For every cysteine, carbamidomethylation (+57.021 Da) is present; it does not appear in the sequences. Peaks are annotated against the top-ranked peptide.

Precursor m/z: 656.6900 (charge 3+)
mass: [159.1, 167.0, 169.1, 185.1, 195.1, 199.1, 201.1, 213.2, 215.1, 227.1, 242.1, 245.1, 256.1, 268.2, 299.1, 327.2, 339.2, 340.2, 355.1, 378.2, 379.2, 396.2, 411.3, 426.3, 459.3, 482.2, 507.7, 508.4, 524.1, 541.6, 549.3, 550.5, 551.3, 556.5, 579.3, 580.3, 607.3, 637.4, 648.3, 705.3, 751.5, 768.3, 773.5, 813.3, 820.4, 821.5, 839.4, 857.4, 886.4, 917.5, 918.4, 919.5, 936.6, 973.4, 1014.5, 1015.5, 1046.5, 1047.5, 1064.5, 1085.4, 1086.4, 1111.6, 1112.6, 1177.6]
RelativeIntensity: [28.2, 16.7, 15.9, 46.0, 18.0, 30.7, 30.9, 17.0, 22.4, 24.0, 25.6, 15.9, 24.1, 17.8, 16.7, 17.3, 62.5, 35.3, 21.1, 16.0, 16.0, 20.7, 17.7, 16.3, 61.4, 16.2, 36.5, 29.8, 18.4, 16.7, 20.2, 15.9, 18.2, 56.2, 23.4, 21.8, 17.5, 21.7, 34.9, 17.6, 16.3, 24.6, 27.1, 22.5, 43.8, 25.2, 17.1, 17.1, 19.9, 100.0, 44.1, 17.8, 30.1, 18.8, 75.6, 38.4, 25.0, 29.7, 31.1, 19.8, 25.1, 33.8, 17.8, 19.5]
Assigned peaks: y2 +SK[+8.0142] 242.1; y3 +P 339.2; y5 +PL 549.3; y8 +PSS 820.4; y9 +P 917.5; y9^2 459.3; y10 +P 1014.5; y10^2 507.7; y11 +P 1111.6; y11^2 556.5; b2 +SP 185.1; b3 +A 256.1; b4 +V 355.1; b5 +A 426.3; b10 857.4; b2-H2O 167.0; b9-H2O 768.3; b10-H2O 839.4; a4 327.2; y8+i 821.5; y9+i 918.4; y10+i 1015.5; y11+i 1112.6
Peptide: SPAVATSTAAPPPPSSPLPSK[+8.0142] 99%
PTMs: a heavy SILAC label on K21 | Chemical formula: C81[13C]6H142N20[15N]2O29 | Precursor error: +1.4 ppm | Backbone bonds with an ion: 11 of 20 | Protein: Ubiquitin-associated protein 2-like (UBAP2L, Q14157) | Residues: 439-459 | Precursor neutral mass: 1967.048 Da | Stretches of unproven order: S1-P2, T6-A10, P14-S16, P17-L18, S20-K21

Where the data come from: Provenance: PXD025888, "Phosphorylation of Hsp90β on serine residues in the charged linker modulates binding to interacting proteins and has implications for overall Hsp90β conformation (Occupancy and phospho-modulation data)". Taxon: Homo sapiens. Acquisition was done on Orbitrap Fusion. Low-resolution MS/MS; allow 0.5 m/z on fragment masses.